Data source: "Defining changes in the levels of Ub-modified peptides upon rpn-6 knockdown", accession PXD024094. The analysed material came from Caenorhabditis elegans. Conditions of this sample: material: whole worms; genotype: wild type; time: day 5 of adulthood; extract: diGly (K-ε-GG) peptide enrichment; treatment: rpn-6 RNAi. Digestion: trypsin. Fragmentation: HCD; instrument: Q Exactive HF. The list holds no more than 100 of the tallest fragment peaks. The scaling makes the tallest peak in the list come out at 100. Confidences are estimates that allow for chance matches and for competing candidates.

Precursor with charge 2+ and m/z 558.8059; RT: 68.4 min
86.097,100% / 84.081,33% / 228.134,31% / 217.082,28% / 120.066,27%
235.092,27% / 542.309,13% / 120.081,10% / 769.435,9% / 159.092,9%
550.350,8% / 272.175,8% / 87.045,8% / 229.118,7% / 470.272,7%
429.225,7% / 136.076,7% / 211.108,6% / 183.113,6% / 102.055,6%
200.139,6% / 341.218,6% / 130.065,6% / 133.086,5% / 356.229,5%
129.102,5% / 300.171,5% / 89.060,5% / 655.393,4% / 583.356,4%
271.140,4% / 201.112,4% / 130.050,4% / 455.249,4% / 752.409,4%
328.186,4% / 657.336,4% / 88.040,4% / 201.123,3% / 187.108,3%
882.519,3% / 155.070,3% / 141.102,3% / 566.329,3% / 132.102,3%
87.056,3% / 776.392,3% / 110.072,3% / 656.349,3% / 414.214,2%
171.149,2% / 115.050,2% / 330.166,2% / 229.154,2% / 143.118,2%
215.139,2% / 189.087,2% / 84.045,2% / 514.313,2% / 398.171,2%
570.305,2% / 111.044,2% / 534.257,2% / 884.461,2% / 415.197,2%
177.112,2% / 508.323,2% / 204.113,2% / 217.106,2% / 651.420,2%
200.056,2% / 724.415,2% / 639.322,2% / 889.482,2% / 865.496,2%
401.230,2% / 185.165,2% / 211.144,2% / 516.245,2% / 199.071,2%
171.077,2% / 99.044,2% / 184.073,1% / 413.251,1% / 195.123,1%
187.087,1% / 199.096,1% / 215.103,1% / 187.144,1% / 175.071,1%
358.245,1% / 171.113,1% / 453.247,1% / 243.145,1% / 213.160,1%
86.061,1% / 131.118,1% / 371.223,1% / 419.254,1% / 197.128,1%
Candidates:
1. INLK[+114.0429]WIDT, confident
Mods: a diglycine remnant of ubiquitin on K4; Chemical formula: C51H81N13O15; Theoretical neutral mass: 1115.5975 Da; Precursor error: -0.2 ppm; Cleavages seen: 6 of 7; Source protein: Large ribosomal subunit protein uL3 (rpl-3, P50880); Protein positions: 360-367; Taxon: Caenorhabditis elegans; Observed mass: 1115.597 Da; Cleavage: one end was not made by the enzyme; Residues the ladder does not order: I1-N2
Assignments: 86.097: imm L/I, 87.056: imm N, 88.040: imm D, 102.055: y1-18, 120.066: y1, 159.092: imm W, 200.139: a2, 201.123: internal ID-28, 211.108: b2-17, 217.082: y2-18, 228.134: b2, 229.118: internal ID, 235.092: y2, 272.175: internal WI-28, 300.171: internal WI, 330.166: y3-18, 341.218: b3, 356.229: internal LK[+114.0429], 401.230: internal K[+114.0429]W-28, 415.197: internal WID, 429.225: internal K[+114.0429]W, 470.272: internal NLK[+114.0429], 516.245: y4-18, 534.257: y4, 542.309: internal LK[+114.0429]W, 566.329: b4-17, 583.356: b4, 655.393: internal LK[+114.0429]WI, 656.349: internal NLK[+114.0429]W, 657.336: internal K[+114.0429]WID, 752.409: b5-17, 769.435: b5, 776.392: y5, 865.496: b6-17, 882.519: b6, 889.482: y6